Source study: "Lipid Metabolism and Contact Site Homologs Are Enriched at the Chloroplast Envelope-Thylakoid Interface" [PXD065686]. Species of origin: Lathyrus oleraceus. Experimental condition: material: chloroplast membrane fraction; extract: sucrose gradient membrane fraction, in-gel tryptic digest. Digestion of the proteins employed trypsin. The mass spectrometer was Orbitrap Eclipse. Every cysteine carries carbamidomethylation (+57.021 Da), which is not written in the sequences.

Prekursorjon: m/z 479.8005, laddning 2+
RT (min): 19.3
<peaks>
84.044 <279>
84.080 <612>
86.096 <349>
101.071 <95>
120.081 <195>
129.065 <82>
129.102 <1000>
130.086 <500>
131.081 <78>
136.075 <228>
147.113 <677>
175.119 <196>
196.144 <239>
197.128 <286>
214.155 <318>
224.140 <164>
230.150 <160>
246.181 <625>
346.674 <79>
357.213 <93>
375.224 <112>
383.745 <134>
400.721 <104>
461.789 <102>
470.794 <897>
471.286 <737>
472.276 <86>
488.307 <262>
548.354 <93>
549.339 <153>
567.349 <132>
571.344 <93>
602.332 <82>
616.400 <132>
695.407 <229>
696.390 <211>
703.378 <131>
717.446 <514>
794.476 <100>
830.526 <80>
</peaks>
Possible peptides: {"QLTKLEVK": "99%"}
Modifications: none
Monoisotopic mass: 957.5859 Da
Error: +0.6 ppm
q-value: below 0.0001
Precursor neutral mass: 957.586 Da
Order taken from the database: none
What each peak is:
<peaks>
84.044 <279> imm E-H2O
84.080 <612> imm K-NH3
86.096 <349> imm L/I
101.071 <95> a1
120.081 <195> n/a
129.065 <82> n/a
129.102 <1000> y1-H2O
130.086 <500> y1-NH3
131.081 <78> n/a
136.075 <228> n/a
147.113 <677> y1
175.119 <196> n/a
196.144 <239> n/a
197.128 <286> n/a
214.155 <318> a2
224.140 <164> b2-H2O
230.150 <160> TK internal
246.181 <625> y2
346.674 <79> n/a
357.213 <93> b6^2
375.224 <112> y3
383.745 <134> n/a
400.721 <104> n/a
461.789 <102> n/a
470.794 <897> p-H2O^2
471.286 <737> b4
472.276 <86> TKLE internal
488.307 <262> y4
548.354 <93> n/a
549.339 <153> n/a
567.349 <132> b5-NH3
571.344 <93> n/a
602.332 <82> n/a
616.400 <132> y5
695.407 <229> b6-H2O
696.390 <211> b6-NH3
703.378 <131> n/a
717.446 <514> y6
794.476 <100> b7-H2O
830.526 <80> y7
</peaks>